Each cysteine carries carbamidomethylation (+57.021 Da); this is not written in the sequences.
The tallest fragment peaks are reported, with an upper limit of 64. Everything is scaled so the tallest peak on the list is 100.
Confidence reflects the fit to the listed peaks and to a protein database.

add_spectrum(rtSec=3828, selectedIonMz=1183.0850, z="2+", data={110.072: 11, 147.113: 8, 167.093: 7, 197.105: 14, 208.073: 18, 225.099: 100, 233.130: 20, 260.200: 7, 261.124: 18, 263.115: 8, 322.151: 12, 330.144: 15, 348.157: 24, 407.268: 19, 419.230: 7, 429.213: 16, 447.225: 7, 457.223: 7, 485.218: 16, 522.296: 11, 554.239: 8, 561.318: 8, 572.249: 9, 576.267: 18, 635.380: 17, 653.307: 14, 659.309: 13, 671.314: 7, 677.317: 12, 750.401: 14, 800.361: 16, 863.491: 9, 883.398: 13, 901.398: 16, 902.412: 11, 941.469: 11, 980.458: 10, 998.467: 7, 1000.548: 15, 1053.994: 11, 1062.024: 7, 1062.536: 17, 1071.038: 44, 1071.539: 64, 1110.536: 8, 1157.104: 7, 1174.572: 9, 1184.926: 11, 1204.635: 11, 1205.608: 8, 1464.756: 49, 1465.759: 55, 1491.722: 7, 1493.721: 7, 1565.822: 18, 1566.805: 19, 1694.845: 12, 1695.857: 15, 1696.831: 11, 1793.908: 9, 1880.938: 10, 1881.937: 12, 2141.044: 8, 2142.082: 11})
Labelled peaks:
y1	147.11
y2	260.20
y3	407.27
y4	522.30
y5	635.38
y6	750.40
y7	863.49
y8	1000.55
y10	1204.64
y12	1464.76
y13	1565.82
y14	1694.85
y15	1793.91
y16	1880.94
y18	2141.04
y18(2+)	1071.04
b2	225.10
b3	322.15
b4	485.22
b5	572.25
b6	671.31
b7	800.36
b8	901.40
b9	998.47
y18-18(2+)	1062.02
y18-17(2+)	1062.54
b5-18	554.24
b6-18	653.31
b8-18	883.40
b9-18	980.46
a2	197.11
a4	457.22
prec-17(2+)	1174.57
int PY-28	233.13
int PY	261.12
int PYS-18	330.14
int PYS	348.16
int PYSV	447.23
int PYSVE	576.27
int PYSVET	677.32
Imm-H	110.07
y18(2+) isotope	1071.54
y12 isotope	1465.76
y14 isotope	1695.86
y16 isotope	1881.94
Putative peptide: SHPYSVETPYGFHLDLDFLK [0.99]
Mods: none
Chemical formula: C112H157N25O32
Calculated mass: 2364.1426 Da
Error: +5.4 ppm
Matched intensity: 80%
Backbone bonds with an ion: 17 of 19
Protein match: KN motif and ankyrin repeat domain-containing protein 4 (KANK4, Q5T7N3)
Location: 22-41
Species: Homo sapiens
Observed mass: 2364.155 Da

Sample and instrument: Source organism: Homo sapiens. Digest: trypsin. Fragmentation: HCD.